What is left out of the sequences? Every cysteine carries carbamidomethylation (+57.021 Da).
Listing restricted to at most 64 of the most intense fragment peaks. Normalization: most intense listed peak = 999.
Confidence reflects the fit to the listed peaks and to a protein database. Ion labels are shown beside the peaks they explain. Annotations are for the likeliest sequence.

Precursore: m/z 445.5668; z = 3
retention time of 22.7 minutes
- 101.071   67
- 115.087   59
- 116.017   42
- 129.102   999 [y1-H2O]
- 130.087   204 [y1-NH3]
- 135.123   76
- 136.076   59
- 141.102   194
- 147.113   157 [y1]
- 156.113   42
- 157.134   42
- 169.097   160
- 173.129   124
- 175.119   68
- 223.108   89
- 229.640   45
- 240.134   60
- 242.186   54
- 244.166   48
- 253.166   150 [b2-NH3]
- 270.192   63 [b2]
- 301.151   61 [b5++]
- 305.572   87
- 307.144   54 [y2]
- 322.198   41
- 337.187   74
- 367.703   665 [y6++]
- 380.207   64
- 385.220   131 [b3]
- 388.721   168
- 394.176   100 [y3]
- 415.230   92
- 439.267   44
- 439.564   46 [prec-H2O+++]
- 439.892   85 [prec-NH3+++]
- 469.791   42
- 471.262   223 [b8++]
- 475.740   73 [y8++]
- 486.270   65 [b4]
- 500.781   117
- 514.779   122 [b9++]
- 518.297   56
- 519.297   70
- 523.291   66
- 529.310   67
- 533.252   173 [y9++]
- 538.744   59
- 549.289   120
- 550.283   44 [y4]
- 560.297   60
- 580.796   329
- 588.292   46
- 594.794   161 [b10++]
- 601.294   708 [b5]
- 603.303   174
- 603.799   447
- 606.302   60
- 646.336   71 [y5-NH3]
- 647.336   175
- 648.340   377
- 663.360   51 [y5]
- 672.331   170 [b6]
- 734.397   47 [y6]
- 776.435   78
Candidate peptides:
* IRDTDALRSCK, 99%
Mods: only the fixed ones
Formula: C53H95N19O19S
Theoretical neutral mass: 1333.6772 Da
Error: +1.0 ppm
Matched intensity: 53%
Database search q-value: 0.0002
From protein: Chondroadherin (Chad, O55226)
Position in protein: 336-346
Species: Mus musculus
Order not shown by the fragments: I1-R2

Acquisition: The sample material stems from Mus musculus. Male mice were fed a heavy-lysine SILAC diet for 3-week pulses at different ages (weaning to 7 weeks, with or without a 3-week light chase; 12–15 weeks; 42–45 weeks). The study measured new protein incorporation into cartilage, bone, skin and plasma to follow proteome turnover during skeletal growth and ageing. Sample conditions: treatment: pulsed SILAC heavy lysine diet. For digestion, trypsin was used. Fragmentation used: HCD.